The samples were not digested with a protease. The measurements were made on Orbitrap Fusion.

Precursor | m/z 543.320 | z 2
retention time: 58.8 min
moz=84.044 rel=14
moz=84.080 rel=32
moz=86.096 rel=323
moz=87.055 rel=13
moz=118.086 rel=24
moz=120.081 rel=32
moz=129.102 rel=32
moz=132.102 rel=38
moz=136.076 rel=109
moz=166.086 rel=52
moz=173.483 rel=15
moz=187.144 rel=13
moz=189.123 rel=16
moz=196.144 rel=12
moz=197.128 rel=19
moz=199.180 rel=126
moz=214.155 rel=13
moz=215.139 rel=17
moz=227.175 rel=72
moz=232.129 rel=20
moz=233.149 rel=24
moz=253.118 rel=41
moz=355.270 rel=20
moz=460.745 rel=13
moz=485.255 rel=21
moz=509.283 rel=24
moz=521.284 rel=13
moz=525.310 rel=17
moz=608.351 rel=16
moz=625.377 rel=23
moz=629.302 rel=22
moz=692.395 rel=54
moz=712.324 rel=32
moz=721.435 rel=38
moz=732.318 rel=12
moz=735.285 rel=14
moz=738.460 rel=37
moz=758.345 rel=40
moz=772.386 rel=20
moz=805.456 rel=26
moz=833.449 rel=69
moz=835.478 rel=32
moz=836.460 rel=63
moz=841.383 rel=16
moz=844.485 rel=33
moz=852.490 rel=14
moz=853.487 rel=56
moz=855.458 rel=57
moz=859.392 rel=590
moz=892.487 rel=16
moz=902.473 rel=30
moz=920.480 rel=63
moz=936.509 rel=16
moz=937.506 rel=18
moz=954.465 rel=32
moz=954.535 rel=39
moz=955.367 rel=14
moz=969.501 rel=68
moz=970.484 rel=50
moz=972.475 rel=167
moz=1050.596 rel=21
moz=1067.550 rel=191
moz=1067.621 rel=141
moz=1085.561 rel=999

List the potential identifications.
{"QLQRVIDTI": 0.98}

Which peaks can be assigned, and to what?
84.044  imm Q-NH3
86.096  imm L/I
132.102  y1+
214.155  a2+
215.139  y2-H2O+
233.149  y2+
509.283  b4-NH3+
608.351  b5-NH3+
625.377  b5+
721.435  b6-NH3+
738.460  b6+
835.478  b7-H2O+
836.460  b7-NH3+
844.485  y7+
853.487  b7+
937.506  b8-NH3+
954.535  b8+
Another precursor seems to contribute: ILTERGYSF, charge 2, m/z 543.29; its peaks: y1+ 166.086, b2+ 227.175, y2+ 253.118, y5+ 629.302, y6+ 758.345, b7+ 833.449, y7+ 859.392, b8+ 920.480, y8+ 972.475